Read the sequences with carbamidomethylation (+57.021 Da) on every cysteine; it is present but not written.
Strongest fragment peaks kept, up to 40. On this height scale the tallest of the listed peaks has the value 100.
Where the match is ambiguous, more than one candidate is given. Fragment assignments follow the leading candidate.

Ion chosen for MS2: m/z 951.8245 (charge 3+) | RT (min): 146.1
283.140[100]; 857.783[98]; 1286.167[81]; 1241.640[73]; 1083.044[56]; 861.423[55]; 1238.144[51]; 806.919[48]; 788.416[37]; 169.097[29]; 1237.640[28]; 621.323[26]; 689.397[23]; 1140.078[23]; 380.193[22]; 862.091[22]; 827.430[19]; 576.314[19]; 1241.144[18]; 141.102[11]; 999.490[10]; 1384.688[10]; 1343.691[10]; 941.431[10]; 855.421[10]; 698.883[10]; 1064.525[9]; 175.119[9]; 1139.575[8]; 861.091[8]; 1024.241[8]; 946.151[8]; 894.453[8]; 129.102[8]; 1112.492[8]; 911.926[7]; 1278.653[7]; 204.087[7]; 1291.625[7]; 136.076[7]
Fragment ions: 788.416: y7 | 1241.640: y11 | 621.323: y11^2 | 1083.044: y20^2 | 1139.575: y21^2 +L | 1237.640: y23^2 +PV | 1286.167: y24^2 +P | 857.783: y24^3 | 169.097: b2 +PA | 283.140: b3 +N | 380.193: b4 +P | 576.314: b6 +PV | 689.397: b7 +L | 698.883: b14^2 | 806.919: b16^2 +TD | 129.102: y1-H2O | 141.102: a2 | 946.151: precursor-NH3^3 | 1238.144: y23^2 M+1
Proposed peptides:
* PANPPVLPAPQKADTDPENLPEISSQK | high, 90%
PTMs: none | Formula: C125H201N33O43 | Calculated mass: 2852.4556 Da | Explained intensity: 73% | Species: Homo sapiens | Observed mass: 2852.452 Da

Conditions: Organism of origin: Homo sapiens. Conditions of this sample: material: cells; strain: 143B.TK- and its rho0 derivative (mixed); method: SILAC labelling, Q Exactive; silac mix: rho0 cells versus parental 143B.TK- cells. The proteins had been digested by trypsin. Precursor fragmentation: HCD.